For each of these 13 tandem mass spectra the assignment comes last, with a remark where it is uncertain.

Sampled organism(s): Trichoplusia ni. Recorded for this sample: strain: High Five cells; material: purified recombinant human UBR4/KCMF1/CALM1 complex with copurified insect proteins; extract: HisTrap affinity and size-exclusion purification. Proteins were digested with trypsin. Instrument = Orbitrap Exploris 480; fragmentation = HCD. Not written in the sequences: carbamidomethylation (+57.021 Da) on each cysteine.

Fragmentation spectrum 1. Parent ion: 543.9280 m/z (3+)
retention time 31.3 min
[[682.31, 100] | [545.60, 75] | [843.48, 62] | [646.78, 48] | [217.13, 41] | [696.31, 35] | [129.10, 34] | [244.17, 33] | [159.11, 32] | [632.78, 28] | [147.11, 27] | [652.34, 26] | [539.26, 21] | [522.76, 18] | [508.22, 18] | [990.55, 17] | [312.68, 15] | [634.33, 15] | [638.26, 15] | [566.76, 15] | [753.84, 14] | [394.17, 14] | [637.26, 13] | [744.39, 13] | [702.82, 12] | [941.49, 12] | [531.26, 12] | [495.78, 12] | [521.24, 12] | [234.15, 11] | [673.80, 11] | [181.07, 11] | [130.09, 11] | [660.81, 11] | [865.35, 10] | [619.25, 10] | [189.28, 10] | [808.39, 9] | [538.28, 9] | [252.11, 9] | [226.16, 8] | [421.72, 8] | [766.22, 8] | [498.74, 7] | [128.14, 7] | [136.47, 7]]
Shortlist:
  SVNHTLLNNENCSK | 99%
Error: +2.8 ppm
Species: Trichoplusia ni
Precursor neutral mass: 1628.762 Da
Annotation: y1-H2O (129.10) | y1-NH3 (130.09) | y1 (147.11) | a2 (159.11) | y2 (234.15) | y3 (394.17) | y4 (508.22) | b5-H2O (521.24) | b5 (539.26) | y5-H2O (619.25) | b6-H2O (634.33) | y5 (637.26) | b6 (652.34) | y7 (865.35)

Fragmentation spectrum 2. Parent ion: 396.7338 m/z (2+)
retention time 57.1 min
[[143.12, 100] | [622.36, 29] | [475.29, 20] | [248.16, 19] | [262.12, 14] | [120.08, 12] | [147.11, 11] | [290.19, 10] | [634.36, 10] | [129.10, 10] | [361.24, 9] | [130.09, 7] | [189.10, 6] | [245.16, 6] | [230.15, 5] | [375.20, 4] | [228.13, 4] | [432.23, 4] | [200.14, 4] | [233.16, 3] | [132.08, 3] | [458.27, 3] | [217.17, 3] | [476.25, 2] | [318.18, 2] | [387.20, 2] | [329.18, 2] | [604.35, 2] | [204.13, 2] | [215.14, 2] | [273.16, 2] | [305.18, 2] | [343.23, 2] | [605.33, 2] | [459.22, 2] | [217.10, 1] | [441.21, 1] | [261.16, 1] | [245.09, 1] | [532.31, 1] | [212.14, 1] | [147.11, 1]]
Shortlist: no reliable match
Precursor neutral mass: 791.453 Da

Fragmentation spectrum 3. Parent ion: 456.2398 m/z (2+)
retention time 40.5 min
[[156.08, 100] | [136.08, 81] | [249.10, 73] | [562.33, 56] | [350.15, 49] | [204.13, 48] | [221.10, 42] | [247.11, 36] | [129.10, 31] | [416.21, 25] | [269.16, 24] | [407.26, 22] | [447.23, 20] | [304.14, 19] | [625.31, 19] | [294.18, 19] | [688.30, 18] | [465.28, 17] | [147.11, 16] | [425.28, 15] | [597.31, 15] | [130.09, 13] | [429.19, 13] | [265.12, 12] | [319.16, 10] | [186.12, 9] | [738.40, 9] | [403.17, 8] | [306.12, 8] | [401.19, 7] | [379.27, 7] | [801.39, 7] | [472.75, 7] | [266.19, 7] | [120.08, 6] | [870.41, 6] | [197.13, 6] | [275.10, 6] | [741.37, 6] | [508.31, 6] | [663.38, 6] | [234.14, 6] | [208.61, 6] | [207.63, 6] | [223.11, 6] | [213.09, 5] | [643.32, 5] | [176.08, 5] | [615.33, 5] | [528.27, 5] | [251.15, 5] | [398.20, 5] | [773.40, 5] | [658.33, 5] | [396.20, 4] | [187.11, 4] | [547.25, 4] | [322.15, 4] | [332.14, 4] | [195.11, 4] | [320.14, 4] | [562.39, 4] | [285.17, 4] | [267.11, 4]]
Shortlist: unknown
Precursor neutral mass: 910.465 Da

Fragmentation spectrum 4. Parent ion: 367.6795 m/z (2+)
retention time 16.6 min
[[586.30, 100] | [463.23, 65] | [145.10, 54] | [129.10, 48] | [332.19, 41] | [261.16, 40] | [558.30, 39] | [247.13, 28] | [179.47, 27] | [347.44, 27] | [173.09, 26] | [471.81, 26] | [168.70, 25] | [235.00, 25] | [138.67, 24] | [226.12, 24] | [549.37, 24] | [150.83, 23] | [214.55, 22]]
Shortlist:
  DGVMANK | 85%
Error: +2.1 ppm
Species: Trichoplusia ni
Precursor neutral mass: 733.344 Da
Annotation: y1-H2O (129.10) | y2 (261.16) | y3 (332.19) | y4 (463.23)

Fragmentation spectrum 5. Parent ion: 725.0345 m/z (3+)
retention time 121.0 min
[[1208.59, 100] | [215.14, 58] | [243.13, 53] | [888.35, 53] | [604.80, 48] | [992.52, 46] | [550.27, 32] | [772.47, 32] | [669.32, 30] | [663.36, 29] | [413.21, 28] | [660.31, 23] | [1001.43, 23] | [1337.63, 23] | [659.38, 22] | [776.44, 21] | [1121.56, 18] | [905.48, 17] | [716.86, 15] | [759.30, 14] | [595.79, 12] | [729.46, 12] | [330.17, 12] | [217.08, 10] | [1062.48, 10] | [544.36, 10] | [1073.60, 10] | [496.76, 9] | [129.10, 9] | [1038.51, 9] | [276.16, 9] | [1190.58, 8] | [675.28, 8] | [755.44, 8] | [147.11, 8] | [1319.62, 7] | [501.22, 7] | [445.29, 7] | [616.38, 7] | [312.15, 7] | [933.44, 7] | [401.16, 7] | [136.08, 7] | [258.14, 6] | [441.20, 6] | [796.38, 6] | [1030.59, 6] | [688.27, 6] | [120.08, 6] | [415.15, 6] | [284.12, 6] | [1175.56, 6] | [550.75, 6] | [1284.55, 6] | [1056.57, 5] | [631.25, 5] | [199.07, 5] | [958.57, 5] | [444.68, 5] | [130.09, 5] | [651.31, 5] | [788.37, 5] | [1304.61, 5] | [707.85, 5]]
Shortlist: no confident match
Precursor neutral mass: 2172.082 Da

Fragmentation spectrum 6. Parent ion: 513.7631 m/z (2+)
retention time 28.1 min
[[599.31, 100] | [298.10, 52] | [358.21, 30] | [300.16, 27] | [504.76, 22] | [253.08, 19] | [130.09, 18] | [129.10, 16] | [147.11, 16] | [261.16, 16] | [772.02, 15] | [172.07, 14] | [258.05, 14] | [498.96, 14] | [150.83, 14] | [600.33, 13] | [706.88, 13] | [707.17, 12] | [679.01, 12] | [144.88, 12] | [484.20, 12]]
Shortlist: none found
Precursor neutral mass: 1025.512 Da

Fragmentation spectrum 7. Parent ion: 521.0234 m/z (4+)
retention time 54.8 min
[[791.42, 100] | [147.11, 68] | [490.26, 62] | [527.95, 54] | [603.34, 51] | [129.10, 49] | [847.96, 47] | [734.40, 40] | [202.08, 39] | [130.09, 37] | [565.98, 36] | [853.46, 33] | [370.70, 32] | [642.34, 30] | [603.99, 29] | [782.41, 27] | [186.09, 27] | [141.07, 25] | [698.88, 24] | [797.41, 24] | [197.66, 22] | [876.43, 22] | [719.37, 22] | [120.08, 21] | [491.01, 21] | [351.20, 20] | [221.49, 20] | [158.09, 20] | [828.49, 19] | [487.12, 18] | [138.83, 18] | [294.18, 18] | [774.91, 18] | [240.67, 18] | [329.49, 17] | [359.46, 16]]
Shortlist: unassigned
Precursor neutral mass: 2080.064 Da

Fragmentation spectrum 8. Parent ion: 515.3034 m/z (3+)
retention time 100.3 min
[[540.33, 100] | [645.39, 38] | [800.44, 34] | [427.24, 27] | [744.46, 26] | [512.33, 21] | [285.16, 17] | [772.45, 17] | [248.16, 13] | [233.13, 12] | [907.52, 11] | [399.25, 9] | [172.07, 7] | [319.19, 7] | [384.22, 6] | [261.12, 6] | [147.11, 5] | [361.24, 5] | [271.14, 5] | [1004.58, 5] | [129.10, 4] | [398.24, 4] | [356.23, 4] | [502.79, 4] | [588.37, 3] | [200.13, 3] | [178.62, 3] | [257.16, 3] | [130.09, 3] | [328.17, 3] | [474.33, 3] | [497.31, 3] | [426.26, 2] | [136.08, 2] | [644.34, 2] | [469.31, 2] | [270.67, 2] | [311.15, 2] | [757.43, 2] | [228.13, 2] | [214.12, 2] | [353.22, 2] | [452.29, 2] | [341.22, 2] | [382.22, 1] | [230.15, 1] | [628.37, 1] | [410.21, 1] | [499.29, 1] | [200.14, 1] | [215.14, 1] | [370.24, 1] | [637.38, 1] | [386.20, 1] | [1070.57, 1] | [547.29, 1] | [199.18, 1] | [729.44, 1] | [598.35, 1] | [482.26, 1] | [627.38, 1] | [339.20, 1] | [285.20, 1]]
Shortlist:
  VFKVYRYGGILTK | 90%
Error: -2.5 ppm
Species: Trichoplusia ni
Precursor neutral mass: 1542.888 Da
Annotation: y1-H2O (129.10) | y1-NH3 (130.09) | Imm-Y (136.08) | y1 (147.11) | y2-H2O (230.15) | y2 (248.16) | b5^2+ (319.19) | y3 (361.24) | y4 (474.33) | y6 (588.37) | y8 (907.52) | b9 (1070.57)

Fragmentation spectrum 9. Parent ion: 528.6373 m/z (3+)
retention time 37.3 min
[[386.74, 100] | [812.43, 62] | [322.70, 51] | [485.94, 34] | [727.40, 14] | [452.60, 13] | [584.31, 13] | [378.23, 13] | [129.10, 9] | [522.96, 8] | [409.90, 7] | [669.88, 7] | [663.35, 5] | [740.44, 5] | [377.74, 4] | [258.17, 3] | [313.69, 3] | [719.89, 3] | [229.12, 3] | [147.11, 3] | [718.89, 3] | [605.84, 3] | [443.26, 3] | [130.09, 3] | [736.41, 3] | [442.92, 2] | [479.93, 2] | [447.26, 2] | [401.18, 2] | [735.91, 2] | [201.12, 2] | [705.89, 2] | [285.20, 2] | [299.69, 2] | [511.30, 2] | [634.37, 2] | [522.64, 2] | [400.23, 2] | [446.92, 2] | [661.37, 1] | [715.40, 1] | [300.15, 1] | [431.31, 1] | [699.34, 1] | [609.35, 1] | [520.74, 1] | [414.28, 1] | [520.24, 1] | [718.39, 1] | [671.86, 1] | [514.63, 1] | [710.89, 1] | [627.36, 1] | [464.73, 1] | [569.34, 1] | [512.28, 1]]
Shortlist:
  IDALRQDIRRAEK | 80%
Precursor neutral mass: 1582.890 Da
Annotation: y1-H2O (129.10) | y1-NH3 (130.09) | y1 (147.11) | a2 (201.12) | b2 (229.12) | b3 (300.15) | y6-H2O^2+ (377.74) | y6-NH3^2+ (378.23) | y6^2+ (386.74) | y11^3+ (452.60) | parent-H2O^3+ (522.64) | parent-NH3^3+ (522.96) | b5 (569.34) | y10-NH3^2+ (634.37) | y11-NH3^2+ (669.88) | b12-NH3^2+ (710.89) | y12-NH3^2+ (727.40) | y12^2+ (735.91) | y12^2+ 13C (736.41) | b7 (812.43)

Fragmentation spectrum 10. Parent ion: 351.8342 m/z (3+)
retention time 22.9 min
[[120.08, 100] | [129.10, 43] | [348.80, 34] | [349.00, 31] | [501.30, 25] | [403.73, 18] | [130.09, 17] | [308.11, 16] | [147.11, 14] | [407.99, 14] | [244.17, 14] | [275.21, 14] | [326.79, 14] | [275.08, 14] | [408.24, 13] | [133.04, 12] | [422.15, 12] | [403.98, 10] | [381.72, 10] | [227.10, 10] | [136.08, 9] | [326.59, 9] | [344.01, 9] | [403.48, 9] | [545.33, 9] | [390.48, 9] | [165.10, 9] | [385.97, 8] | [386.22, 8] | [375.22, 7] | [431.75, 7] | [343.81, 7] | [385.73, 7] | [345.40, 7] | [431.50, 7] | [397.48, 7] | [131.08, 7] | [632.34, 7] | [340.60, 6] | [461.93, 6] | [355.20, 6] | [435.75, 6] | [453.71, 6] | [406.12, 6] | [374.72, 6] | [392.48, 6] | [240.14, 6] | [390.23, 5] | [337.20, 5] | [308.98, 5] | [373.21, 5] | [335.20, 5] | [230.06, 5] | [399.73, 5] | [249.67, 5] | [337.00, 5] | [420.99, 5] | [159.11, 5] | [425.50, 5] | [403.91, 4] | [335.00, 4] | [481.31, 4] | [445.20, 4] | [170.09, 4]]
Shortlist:
  FCNMPEKK | 90%
Error: +2.3 ppm
Species: Trichoplusia ni
Precursor neutral mass: 1052.481 Da
Annotation: Imm-F (120.08) | y1-H2O (129.10) | y1-NH3 (130.09) | Imm-C(cam) (133.04) | y1 (147.11) | y2 (275.21) | b2 (308.11) | internal PEK (355.20) | internal CNM (406.12) | b3 (422.15) | y7-NH3^2+ (445.20) | y7^2+ (453.71) | y4 (501.30) | y5 (632.34)

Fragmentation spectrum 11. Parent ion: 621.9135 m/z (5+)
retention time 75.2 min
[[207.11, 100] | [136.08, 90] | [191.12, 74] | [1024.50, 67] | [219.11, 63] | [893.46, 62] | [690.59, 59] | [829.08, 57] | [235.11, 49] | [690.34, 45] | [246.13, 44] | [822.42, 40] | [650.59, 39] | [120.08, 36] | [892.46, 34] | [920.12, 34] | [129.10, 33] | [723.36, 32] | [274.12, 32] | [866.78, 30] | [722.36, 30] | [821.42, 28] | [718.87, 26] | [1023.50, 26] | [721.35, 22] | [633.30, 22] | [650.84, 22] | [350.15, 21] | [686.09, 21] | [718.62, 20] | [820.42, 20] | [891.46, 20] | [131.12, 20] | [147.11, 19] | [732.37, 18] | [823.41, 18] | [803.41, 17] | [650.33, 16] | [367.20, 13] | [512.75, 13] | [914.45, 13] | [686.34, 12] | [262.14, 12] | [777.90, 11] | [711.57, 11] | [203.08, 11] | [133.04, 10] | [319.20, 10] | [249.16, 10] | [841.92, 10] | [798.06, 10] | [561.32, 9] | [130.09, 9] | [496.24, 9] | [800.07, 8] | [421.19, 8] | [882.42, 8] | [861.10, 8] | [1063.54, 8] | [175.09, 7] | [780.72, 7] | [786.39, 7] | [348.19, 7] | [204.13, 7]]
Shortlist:
  AYLCISCAEAARRLNLPSQQAVHEYGK | 90%
Error: +0.9 ppm
Species: Trichoplusia ni
Precursor neutral mass: 3104.531 Da
Annotation: y1-H2O (129.10) | y1-NH3 (130.09) | Imm-C(cam) (133.04) | Imm-Y (136.08) | y1 (147.11) | y2 (204.13) | a2 (207.11) | b2 (235.11) | b3 (348.19) | y3 (367.20) | y4 (496.24) | y5 (633.30) | y6 (732.37) | y21^3+ (800.07) | y7 (803.41) | y22^3+ (829.08) | y23^3+ (866.78) | y8-NH3 (914.45) | y24^3+ (920.12)

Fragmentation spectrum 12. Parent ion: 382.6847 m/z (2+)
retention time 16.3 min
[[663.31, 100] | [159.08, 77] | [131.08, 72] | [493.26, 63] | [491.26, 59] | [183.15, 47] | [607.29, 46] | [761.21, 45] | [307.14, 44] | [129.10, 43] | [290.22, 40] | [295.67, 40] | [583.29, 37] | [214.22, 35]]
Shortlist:
  TGDALCK | 85%
Error: +1.8 ppm
Species: Trichoplusia ni
Precursor neutral mass: 763.355 Da
Annotation: y1-H2O (129.10) | a2 (131.08) | b2 (159.08) | y2 (307.14) | y4 (491.26) | y6 (663.31)

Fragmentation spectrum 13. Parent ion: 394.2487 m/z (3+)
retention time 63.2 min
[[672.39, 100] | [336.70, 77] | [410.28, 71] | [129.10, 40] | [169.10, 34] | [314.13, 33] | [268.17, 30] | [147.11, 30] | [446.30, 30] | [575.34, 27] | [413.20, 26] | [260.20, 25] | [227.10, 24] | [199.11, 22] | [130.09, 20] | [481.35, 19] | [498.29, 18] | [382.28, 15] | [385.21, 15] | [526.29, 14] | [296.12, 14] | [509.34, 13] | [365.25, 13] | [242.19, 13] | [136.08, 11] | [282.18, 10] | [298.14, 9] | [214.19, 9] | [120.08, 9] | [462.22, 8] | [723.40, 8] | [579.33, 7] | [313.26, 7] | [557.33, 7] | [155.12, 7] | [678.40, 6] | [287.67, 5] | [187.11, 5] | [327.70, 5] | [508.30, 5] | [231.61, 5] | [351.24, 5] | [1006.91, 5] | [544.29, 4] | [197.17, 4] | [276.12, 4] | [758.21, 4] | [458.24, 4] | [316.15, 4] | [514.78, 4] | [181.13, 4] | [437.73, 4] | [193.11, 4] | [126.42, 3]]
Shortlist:
  KLPAVPESVLK | 98%
Error: +1.3 ppm
Species: Trichoplusia ni
Precursor neutral mass: 1179.724 Da
Annotation: y1-H2O (129.10) | y1-NH3 (130.09) | y1 (147.11) | internal PA (169.10) | internal SV (187.11) | internal PE-CO (199.11) | a2 (214.19) | internal PE (227.10) | b2 (242.19) | y2 (260.20) | internal PAV (268.17) | internal LPA (282.18) | internal PES-H2O (296.12) | internal ESV-H2O (298.14) | internal PES (314.13) | internal ESV (316.15) | y6-H2O^2+ (327.70) | y6^2+ (336.70) | a4 (382.28) | b4 (410.28) | internal VPES (413.20) | y4 (446.30) | a5 (481.35) | b5 (509.34) | internal PESVL (526.29) | y5-H2O (557.33) | y5 (575.34) | y6 (672.39)